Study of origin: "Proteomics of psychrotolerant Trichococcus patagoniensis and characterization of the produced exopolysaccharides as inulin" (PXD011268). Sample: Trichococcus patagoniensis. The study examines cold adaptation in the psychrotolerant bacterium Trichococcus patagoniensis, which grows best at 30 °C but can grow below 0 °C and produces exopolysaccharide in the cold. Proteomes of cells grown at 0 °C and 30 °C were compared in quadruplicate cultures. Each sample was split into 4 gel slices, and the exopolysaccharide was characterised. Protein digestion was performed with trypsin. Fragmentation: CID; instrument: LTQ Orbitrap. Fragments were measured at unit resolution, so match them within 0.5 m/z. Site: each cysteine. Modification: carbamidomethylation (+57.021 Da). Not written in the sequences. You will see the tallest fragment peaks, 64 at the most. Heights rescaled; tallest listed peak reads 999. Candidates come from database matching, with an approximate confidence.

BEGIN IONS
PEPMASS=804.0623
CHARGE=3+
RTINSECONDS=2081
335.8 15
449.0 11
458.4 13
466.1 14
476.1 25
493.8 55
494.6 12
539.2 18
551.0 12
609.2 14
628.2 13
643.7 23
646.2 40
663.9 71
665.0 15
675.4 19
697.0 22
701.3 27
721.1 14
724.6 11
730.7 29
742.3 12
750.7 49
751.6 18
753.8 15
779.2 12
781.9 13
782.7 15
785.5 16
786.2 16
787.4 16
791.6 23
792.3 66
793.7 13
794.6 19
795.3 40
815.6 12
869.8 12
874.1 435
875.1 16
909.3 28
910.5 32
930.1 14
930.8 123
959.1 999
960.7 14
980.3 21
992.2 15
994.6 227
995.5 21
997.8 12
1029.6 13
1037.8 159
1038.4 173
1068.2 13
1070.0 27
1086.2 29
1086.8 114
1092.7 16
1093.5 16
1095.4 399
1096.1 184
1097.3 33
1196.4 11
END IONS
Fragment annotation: 959.1: y17^2, 874.1: y15^2, 1095.4: y20^2, 994.6: y18^2, 1038.4: y19^2, 930.8: y16^2 or b18^2, 1086.8: y20-NH3^2 or y20-H2O^2, 663.9: b7, 493.8: b5, 750.7: y13^2, 730.7: y20^3, 701.3: y12^2, 643.7: y11^2, 665.0: b7+i
Possible sequences: {"GYDSAGIFVVDAENQGHVFKEK": 0.99}
Modified residues: none | Calculated monoisotopic mass: 2409.1601 Da | Explained intensity: 69% | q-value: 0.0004